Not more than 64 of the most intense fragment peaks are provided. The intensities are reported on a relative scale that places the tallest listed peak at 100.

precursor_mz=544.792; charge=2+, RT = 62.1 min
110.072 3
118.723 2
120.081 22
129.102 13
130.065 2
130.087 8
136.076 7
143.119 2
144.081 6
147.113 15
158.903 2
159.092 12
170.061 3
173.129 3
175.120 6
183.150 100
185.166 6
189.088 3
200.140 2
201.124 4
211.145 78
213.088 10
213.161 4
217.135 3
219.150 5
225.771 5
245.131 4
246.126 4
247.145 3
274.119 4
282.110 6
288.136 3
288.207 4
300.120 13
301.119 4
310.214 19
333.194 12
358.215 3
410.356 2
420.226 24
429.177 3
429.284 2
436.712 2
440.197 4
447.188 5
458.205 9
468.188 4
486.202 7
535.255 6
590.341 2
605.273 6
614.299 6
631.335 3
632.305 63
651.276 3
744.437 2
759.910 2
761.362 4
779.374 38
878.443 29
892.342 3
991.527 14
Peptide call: PLVFPDSWK [99%]
Mods: none; Molecular formula: C54H77N11O13; Intensity explained: 83%; Bond coverage: 8 of 8; Neutral mass: 1087.569 Da; Termini: one end was not made by the enzyme; Order taken from the database: none
Annotation:
* 120.081 = immonium F
* 129.102 = y1-H2O
* 130.087 = y1-NH3
* 147.113 = y1
* 159.092 = immonium W
* 183.150 = a2
* 185.166 = LV-CO internal
* 211.145 = b2
* 213.088 = PD internal
* 213.161 = LV internal
* 217.135 = FP-CO internal
* 219.150 = VF-CO internal
* 245.131 = FP internal
* 246.126 = SW-CO internal
* 247.145 = VF internal
* 274.119 = SW internal
* 282.110 = PDS-H2O internal
* 300.120 = PDS internal
* 310.214 = b3
* 333.194 = y2
* 420.226 = y3
* 447.188 = FPDS internal
* 486.202 = PDSW internal
* 535.255 = y4
* 614.299 = y5-H2O
* 632.305 = y5
* 761.362 = y6-H2O
* 779.374 = y6
* 878.443 = y7
* 991.527 = y8

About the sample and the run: Proteolysis was carried out with trypsin. The fragmentation method was HCD.